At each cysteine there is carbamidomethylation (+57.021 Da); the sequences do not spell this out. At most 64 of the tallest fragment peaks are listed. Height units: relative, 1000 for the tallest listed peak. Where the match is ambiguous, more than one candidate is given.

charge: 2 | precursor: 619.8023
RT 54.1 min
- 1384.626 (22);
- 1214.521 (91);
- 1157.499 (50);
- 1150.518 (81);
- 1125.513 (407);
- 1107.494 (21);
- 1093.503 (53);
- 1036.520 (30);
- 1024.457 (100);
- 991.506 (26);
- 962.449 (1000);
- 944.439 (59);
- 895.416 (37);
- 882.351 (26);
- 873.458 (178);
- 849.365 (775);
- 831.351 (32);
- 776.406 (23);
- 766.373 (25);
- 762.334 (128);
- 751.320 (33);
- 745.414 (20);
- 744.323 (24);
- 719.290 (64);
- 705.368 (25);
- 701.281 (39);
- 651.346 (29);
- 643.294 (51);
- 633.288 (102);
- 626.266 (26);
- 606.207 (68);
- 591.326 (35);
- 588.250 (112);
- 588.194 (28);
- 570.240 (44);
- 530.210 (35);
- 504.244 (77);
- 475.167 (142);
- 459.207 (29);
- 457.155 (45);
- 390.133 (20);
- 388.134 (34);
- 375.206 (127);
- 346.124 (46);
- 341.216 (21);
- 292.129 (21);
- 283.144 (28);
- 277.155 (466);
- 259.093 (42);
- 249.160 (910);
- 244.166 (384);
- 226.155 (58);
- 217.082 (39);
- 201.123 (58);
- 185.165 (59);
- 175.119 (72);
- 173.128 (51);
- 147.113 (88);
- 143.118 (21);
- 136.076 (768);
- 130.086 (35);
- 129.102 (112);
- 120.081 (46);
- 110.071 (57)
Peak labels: {"147.113": "y1 +K", "244.166": "y2 +P", "375.206": "y3 +M", "504.244": "y4 +E", "633.288": "y5 +E", "762.334": "y6 +E", "849.365": "y7 +S", "962.449": "y8 +L", "1125.513": "y9 +Y", "277.155": "b2 +IY", "129.102": "y1-H2O", "130.086": "y1-NH3", "226.155": "y2-H2O", "744.323": "y6-H2O", "831.351": "y7-H2O", "944.439": "y8-H2O", "1107.494": "y9-H2O", "249.160": "a2", "173.128": "internal-LS-CO", "201.123": "internal-LS", "217.082": "internal-SE", "259.093": "internal-EE", "346.124": "internal-SEE", "388.134": "internal-EEE", "390.133": "internal-EEM", "459.207": "internal-LSEE", "475.167": "internal-SEEE", "136.076": "immonium Y"}
Candidates, best first: {"IYLSEEEMPK": "almost certain"}
Molecular formula: C55H87N11O19S
Monoisotopic mass: 1237.5900 Da
Intensity explained: 78%
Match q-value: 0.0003
Neutral mass: 1237.590 Da

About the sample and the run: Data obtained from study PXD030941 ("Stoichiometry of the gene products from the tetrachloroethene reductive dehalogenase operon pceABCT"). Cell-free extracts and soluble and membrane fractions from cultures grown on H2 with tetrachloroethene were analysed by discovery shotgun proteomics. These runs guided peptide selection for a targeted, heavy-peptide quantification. The peptides result from digestion with trypsin. Measurements were performed with Orbitrap Exploris 480 as the instrument.